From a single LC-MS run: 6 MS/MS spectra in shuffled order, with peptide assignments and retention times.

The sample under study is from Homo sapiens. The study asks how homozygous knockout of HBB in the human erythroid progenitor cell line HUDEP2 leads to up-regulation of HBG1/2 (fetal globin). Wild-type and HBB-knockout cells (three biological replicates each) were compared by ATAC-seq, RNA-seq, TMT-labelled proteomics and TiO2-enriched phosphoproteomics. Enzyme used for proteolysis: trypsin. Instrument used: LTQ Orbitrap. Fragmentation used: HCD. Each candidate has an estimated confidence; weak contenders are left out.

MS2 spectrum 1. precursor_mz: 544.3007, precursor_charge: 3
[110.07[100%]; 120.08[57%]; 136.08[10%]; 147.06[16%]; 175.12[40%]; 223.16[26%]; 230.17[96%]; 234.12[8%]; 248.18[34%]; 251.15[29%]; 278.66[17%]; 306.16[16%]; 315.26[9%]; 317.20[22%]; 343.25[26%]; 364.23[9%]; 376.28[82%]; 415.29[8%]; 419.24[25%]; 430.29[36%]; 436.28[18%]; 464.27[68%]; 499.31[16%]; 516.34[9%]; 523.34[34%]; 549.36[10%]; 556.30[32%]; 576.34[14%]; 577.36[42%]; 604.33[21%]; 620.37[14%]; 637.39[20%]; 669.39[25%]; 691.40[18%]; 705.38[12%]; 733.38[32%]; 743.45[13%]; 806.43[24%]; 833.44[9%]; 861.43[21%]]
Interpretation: (+229.16)-SFLNDSTNFK(+229.16)
Reliability: 0.99
Assignments: intact tag (230.17) | y1 (376.28) | b2 (464.27) | immonium F (120.08) | b3 (577.36) | y2 (523.34) | b5 (806.43) | b1 (317.20) | y3 (637.39) | b4 (691.40) | a2 (436.28) | y3-NH3 (620.37) | a3 (549.36)
Elution time: 81.9 minutes

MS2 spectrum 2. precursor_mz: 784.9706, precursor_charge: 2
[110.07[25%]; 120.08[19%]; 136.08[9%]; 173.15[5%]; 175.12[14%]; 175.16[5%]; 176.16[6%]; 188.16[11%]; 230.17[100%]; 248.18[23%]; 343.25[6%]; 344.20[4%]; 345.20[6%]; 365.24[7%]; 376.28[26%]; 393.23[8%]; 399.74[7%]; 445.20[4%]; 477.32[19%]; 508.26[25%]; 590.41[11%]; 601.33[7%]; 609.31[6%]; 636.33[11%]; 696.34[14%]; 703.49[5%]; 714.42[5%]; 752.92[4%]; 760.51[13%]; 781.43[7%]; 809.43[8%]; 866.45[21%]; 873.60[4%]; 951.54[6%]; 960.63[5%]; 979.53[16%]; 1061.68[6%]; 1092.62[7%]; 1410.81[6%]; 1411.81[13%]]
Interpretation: (+229.16)-YDTSLGLLTK(+229.16)
Reliability: 0.99
Assignments: intact tag (230.17) | y1 (376.28) | b2 (508.26) | b6 (866.45) | y2 (477.32) | b7 (979.53) | b4 (696.34) | y5 (760.51) | y3 (590.41) | immonium Y (136.08) | b5 (809.43) | b1 (393.23) | a1 (365.24) | b8 (1092.62) | a5 (781.43) | a7 (951.54) | y8 (1061.68) | b3 (609.31) | y7 (960.63) | y4 (703.49) | y6 (873.60)
Elution time: 93.5 minutes

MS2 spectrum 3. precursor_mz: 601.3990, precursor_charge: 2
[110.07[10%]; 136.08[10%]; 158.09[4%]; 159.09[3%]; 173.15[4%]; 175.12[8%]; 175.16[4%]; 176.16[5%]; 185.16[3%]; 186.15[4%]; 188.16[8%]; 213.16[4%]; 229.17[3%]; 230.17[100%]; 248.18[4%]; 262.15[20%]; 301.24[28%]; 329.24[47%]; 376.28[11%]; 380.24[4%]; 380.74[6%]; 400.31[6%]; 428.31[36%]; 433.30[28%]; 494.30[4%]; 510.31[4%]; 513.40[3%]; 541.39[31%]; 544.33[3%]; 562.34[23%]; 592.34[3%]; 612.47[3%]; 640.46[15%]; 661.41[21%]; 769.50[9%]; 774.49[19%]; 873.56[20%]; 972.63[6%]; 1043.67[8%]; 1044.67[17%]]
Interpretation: (+229.16)-VVLVEGK(+229.16)
Reliability: 0.99
Assignments: intact tag (230.17) | b1 (329.24) | b2 (428.31) | b3 (541.39) | y2 (433.30) | a1 (301.24) | y3 (562.34) | y4 (661.41) | y6 (873.56) | y5 (774.49) | b4 (640.46) | y1 (376.28) | b5 (769.50) | a2 (400.31) | int VL (213.16) | a3 (513.40) | a4 (612.47) | int VL-CO (185.16) | y3-H2O (544.33)
Elution time: 72.4 minutes

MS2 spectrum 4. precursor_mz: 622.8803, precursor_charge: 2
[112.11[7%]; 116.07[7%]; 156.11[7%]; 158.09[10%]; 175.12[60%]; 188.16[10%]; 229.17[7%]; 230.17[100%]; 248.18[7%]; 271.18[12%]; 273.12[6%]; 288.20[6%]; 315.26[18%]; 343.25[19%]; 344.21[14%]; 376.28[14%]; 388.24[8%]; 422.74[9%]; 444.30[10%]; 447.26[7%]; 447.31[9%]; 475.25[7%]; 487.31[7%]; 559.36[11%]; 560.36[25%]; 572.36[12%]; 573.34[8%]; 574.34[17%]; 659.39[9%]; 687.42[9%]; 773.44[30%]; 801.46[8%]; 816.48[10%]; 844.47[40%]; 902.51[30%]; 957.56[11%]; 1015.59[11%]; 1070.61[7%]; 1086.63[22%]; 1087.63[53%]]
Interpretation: (+229.16)-ITQSNAILR
Reliability: 0.99
Assignments: intact tag (230.17) | y1 (175.12) | b6 (844.47) | y8 (902.51) | b5 (773.44) | b1 (343.25) | a1 (315.26) | y2-NH3 (271.18) | b3 (572.36) | b7 (957.56) | b2 (444.30) | y1-NH3 (158.09) | a6 (816.48) | b4 (659.39) | y7 (801.46) | int SNA (273.12) | y2 (288.20)
Elution time: 62.0 minutes

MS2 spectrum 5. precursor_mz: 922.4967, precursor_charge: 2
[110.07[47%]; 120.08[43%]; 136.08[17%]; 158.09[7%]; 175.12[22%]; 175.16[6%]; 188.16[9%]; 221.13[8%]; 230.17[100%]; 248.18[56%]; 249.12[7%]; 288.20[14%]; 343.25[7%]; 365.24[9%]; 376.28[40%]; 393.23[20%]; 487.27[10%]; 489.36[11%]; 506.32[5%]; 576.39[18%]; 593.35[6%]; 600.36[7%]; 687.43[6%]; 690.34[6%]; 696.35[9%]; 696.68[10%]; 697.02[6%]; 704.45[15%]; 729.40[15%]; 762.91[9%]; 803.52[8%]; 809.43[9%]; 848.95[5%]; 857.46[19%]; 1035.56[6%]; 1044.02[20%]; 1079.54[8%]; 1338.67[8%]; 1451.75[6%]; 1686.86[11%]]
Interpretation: (+229.16)-YLSSENPLFFELR
Reliability: 0.99
Assignments: intact tag (230.17) | immonium F (120.08) | y1 (175.12) | b1 (393.23) | immonium Y (136.08) | y2 (288.20) | a1 (365.24) | b5 (809.43) | y11 (1338.67) | y1-NH3 (158.09) | y12 (1451.75) | y8 (1035.56) | b3 (593.35) | b2 (506.32)
Elution time: 112.9 minutes

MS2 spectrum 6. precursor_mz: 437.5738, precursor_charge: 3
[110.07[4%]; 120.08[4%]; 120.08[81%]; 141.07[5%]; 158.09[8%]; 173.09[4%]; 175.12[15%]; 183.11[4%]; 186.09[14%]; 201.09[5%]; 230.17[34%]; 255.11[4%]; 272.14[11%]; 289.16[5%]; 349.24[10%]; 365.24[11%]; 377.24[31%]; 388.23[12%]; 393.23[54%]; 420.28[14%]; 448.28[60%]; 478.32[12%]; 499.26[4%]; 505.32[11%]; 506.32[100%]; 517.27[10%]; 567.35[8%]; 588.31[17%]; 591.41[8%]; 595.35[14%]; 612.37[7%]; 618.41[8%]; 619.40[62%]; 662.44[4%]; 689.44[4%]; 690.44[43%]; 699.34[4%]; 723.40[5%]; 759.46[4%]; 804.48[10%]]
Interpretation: (+229.16)-FAFQAEVNR
Reliability: 0.99
Assignments: immonium F (120.08) | b2 (448.28) | intact tag (230.17) | b1 (377.24) | y5 (588.31) | y1 (175.12) | a2 (420.28) | b3 (595.35) | y3 (388.23) | y2-NH3 (272.14) | a1 (349.24) | y4 (517.27) | y1-NH3 (158.09) | a3 (567.35) | int AE (201.09) | y2 (289.16) | b4 (723.40) | int AE-CO (173.09) | y6-NH3 (699.34) | y4-H2O (499.26)
Elution time: 73.1 minutes